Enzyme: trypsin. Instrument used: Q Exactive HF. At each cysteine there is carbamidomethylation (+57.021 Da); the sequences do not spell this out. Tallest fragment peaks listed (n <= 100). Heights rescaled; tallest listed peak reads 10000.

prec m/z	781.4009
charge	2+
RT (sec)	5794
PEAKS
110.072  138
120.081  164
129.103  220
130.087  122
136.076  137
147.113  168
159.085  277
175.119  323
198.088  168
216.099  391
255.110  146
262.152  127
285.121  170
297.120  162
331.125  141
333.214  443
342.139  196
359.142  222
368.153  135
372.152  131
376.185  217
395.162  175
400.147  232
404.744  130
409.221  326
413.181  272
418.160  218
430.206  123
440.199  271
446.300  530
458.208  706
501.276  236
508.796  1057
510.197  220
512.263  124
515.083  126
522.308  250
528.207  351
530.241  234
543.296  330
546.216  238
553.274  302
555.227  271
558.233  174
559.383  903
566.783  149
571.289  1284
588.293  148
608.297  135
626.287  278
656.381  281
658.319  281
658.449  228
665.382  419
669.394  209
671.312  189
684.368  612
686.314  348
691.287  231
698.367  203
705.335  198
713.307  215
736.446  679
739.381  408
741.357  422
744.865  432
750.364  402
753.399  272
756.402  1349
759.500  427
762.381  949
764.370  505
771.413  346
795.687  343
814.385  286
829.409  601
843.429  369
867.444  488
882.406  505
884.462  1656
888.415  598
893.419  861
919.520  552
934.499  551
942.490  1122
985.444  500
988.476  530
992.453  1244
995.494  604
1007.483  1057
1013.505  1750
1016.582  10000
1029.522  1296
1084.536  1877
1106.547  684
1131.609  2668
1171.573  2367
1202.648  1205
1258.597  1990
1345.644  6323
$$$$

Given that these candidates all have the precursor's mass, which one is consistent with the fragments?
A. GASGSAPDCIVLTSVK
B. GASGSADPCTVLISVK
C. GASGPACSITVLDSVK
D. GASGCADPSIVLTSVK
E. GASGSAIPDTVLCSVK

Answer: B (GASGSADPCTVLISVK).

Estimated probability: 99%
Identified fragments: 129.10 [y1-H2O]; 130.09 [y1-NH3]; 147.11 [y1]; 198.09 [b3-H2O]; 216.10 [b3]; 255.11 [b4-H2O]; 331.13 [int. GSAD]; 333.21 [y3]; 342.14 [b5-H2O]; 359.14 [int. PCT]; 413.18 [b6-H2O]; 446.30 [y4]; 458.21 [int. PCTV]; 508.80 [y9(2+)]; 528.21 [b7-H2O]; 546.22 [b7]; 559.38 [y5]; 571.29 [int. PCTVL]; 658.45 [y6]; 759.50 [y7]; 1016.58 [y9]; 1131.61 [y10]; 1202.65 [y11]